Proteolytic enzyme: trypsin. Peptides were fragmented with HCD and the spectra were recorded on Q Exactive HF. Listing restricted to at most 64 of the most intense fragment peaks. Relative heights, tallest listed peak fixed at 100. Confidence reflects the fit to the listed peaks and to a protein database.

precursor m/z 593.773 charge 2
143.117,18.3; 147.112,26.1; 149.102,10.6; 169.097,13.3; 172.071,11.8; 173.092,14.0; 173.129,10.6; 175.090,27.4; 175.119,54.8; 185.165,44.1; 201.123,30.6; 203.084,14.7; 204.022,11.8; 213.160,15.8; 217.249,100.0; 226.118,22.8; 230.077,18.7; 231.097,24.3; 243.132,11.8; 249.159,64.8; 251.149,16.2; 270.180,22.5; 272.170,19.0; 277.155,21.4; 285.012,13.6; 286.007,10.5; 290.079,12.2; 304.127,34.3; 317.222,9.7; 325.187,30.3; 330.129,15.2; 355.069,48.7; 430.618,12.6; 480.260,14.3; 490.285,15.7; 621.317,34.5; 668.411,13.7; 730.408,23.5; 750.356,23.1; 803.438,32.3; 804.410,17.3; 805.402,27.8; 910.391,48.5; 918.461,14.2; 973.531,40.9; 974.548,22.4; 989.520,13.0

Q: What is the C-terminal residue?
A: Arginine [R].

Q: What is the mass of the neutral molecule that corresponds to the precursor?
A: A neutral mass of 1185.531 Da follows from (m/z − 1.00728) × 2.

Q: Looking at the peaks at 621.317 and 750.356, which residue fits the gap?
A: The peaks are 129.039 apart, matching glutamate (E) with residue mass 129.043.

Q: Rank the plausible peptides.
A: {"YLC(+57.02)EMAFPR": "99%"}

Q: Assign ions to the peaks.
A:
ion	m/z
a2	249.159
y1	175.119
y7	910.391
y5	621.317
y6	750.356
b2	277.155
y2	272.170

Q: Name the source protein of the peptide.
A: Interleukin enhancer-binding factor 2 (ILF2, F2Z4E7), residues 35 to 43.

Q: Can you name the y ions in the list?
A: y1, y2, y5, y6 and y7.

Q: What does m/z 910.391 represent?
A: The annotation at m/z 910.391 is y7, which stands for the last 7 residues (CEMAFPR), charge 1+.

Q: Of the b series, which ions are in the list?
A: b2.